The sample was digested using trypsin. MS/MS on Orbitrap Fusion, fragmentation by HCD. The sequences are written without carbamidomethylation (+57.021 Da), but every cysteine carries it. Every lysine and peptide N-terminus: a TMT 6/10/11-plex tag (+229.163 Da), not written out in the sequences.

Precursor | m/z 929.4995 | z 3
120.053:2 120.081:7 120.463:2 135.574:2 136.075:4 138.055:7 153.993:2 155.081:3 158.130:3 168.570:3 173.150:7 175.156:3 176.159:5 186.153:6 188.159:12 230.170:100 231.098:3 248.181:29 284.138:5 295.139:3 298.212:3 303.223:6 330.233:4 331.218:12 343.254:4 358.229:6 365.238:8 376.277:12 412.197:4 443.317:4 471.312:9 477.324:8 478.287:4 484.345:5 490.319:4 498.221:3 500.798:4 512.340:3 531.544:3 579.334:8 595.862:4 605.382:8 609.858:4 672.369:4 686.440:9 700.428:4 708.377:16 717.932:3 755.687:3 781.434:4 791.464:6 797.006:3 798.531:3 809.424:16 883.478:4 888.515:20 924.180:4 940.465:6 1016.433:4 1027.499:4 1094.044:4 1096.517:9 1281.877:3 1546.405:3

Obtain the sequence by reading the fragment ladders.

Converting the precursor at m/z 929.4995 (3+) to neutral mass gives 2785.477 Da.

Take water plus a proton (19.018) as the start and read the y series from the C-terminus:
y1 376.277: +357.259 = K(+229.16)
y2 477.324: +101.047 = T
y3 605.382: +128.058 = Q
y4 791.464: +186.082 = W
y5 888.515: +97.051 = P
Spacing between the final y ion and MH+: 1897.97 = residues not identified by this step

b ladder as read from the N-terminus, with a proton (1.007) as the base:
b1 331.218: +330.211 = T with the terminal +229.16
b2 478.287: +147.069 = F
b3 579.334: +101.047 = T
b4 708.377: +129.043 = E
b5 809.424: +101.047 = T
b6 940.465: +131.041 = M
b7 1027.499: +87.034 = S

Joining the ladders at b 1027.499 and y 888.515: 871.48 = residues not identified by this step

Sequence with mass gaps: TFTETMS{871.48}PWQTK.

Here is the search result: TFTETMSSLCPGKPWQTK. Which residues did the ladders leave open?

Gap 871.48 -> SLC[Carbamidomethyl]PGK[TMT6plex] (871.479)
Whole peptide: calculated 2785.475 Da, measured 2785.477.

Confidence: confident
Annotated peaks:
- imm. F, 120.081
- intact tag, 230.170
- a1, 303.223
- b1, 331.218
- y1, 376.277
- internal PWQ, 412.197
- y2, 477.324
- b2, 478.287
- internal PGK, 512.340
- b3, 579.334
- y3, 605.382
- internal CPGK, 672.369
- y8 2+, 700.428
- b4, 708.377
- a5, 781.434
- y4, 791.464
- b5, 809.424
- y5, 888.515
- b6, 940.465
- b7, 1027.499
- b8-H2O, 1096.517